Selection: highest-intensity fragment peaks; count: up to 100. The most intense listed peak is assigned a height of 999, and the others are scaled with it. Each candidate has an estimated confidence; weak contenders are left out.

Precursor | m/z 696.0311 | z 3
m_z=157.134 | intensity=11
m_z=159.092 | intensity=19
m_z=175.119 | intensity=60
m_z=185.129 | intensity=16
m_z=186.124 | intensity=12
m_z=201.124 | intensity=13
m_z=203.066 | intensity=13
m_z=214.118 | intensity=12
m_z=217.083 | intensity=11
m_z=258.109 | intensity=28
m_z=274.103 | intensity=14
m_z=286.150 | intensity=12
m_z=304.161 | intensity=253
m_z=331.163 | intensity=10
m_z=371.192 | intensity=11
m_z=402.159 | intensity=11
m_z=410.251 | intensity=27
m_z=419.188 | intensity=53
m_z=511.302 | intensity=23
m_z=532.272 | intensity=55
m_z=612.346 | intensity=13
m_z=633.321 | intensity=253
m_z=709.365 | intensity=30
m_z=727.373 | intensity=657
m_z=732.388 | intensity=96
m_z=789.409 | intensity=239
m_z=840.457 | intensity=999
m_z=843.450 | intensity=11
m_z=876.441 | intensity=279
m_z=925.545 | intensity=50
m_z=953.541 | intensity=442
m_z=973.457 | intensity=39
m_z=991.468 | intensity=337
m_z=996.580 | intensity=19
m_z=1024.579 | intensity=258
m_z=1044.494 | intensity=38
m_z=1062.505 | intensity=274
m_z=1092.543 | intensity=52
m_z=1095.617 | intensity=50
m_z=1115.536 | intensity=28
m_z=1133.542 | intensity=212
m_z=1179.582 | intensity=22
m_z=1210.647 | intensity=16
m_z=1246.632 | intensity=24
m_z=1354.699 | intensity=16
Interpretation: [Carbamidomethyl]-RPVTTDLLAADSGVTLDER
How sure: 70%
Lower-ranked matches: none found
Precursor neutral mass: 2085.071 Da
Peaks accounted for: 157.13 internal-LA-CO, 175.12 y1, 185.13 internal-LA, 201.12 internal-VT, 203.07 internal-DS, 217.08 internal-TD, 258.11 internal-AAD, 274.10 internal-ADS, 286.15 y2-H2O, 304.16 y2, 371.19 internal-LAAD, 402.16 y3-NH3, 410.25 b3, 419.19 y3, 511.30 b4, 532.27 y4, 612.35 b5, 633.32 y5, 709.37 b6-H2O, 727.37 b6, 732.39 y6, 789.41 y7, 840.46 b7, 876.44 y8, 925.55 a8, 953.54 b8, 973.46 y9-H2O, 991.47 y9, 996.58 a9, 1024.58 b9, 1044.49 y10-H2O, 1062.51 y10, 1095.62 b10, 1115.54 y11-H2O, 1133.54 y11, 1210.65 b11, 1246.63 y12, 1354.70 b13

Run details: The origin of the sample is Pseudomonas aeruginosa BWHPSA046. The sample: strain: PAO1; material: total cell lysate; extract: streptavidin enrichment of desthiobiotin-clicked proteins. For digestion, trypsin was used. The measurements were made on Q Exactive Plus. Fragment peaks have been charge-reduced to 1+ wherever their charge could be determined.